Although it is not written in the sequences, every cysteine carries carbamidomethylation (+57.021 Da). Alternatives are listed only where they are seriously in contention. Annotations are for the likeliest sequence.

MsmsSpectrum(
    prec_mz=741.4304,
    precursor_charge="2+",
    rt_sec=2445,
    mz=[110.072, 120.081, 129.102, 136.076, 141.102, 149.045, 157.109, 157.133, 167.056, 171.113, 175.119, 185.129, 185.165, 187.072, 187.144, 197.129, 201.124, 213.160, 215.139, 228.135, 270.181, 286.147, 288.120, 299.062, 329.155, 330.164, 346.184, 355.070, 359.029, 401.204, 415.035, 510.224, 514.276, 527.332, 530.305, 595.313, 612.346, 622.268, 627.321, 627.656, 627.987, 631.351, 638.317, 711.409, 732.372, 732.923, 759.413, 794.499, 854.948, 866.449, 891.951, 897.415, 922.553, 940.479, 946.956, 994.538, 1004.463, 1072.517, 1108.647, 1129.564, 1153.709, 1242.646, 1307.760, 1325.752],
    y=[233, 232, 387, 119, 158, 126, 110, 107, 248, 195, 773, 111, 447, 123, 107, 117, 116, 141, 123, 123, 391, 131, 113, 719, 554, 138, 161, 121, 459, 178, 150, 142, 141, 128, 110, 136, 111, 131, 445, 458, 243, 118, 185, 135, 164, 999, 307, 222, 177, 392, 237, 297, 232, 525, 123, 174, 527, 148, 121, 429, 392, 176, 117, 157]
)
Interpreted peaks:
y1-H2O 157.109
y1 175.119
y2-NH3 286.147
b3 329.155
b6-NH3 595.313
b6 612.346
b7 711.409
prec-NH3++ 732.923
b11 1108.647
y11 1153.709
b13 1307.760
y13 1325.752
Assignment: RGDVAIVVNLAAQR
Reliability: very likely, 90%
Also possible: none close
Modifications: none
Chemical formula: C63H112N22O19
Error: -0.8 ppm
Matched intensity: 24%
Cleavages seen: 6 of 13
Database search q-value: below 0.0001
Protein: Malto-oligosyltrehalose trehalohydrolase (treZ, Q0RNX1)
Measured neutral mass: 1480.846 Da
Residues whose order the peaks leave open: G2-D3, V4-I6, V8-A11, A12-Q13
Probable second peptide in the scan: LGVAPPEADKIGPTDGATAIGGGR (3+, m/z 740.73): b2 171.113, b3 270.181, y4 346.184, y6 530.305, y7 631.351, y9 759.413, y13 1129.564, y14 1242.646

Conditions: organism=Frankia alni ACN14a. Experimental condition: strain: ACN14a. Protein digestion was performed with trypsin. The instrument in this experiment was Q Exactive.